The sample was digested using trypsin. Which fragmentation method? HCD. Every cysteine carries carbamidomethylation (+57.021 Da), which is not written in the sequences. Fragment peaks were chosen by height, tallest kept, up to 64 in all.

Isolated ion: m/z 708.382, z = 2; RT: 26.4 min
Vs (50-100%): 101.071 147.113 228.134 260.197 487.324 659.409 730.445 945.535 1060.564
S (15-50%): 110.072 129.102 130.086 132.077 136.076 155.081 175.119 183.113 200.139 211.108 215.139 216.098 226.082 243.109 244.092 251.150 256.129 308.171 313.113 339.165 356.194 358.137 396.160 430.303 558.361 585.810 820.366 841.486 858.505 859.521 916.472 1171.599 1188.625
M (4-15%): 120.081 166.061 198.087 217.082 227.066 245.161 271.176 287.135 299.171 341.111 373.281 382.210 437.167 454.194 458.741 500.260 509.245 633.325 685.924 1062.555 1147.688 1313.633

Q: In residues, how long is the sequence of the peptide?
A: It contains 14 residues.

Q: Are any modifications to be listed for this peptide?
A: No, none to report.

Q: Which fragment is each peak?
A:
101.071 → imm(Q)
129.102 → y1-18
130.086 → y1-17
147.113 → y1
198.087 → int(SQ-18)
200.139 → a2
211.108 → b2-17
216.098 → int(SQ)
228.134 → b2
243.109 → int(NQ)
244.092 → int(QD)
260.197 → y2
287.135 → int(SQA)
299.171 → int(AGGI)
339.165 → b3-17
356.194 → b3
358.137 → int(NQD)
373.281 → y3
430.303 → y4
454.194 → b4-17
487.324 → y5
558.361 → y6
585.810 → y12-18^2+
659.409 → y7
730.445 → y8
841.486 → y9-17
858.505 → y9
945.535 → y10
1060.564 → y11
1171.599 → y12-17
1188.625 → y12

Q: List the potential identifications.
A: LNQDSQATAGGILK
Match confidence: 99%

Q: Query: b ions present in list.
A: b2 and b3.

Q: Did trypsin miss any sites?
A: Missed cleavages: none.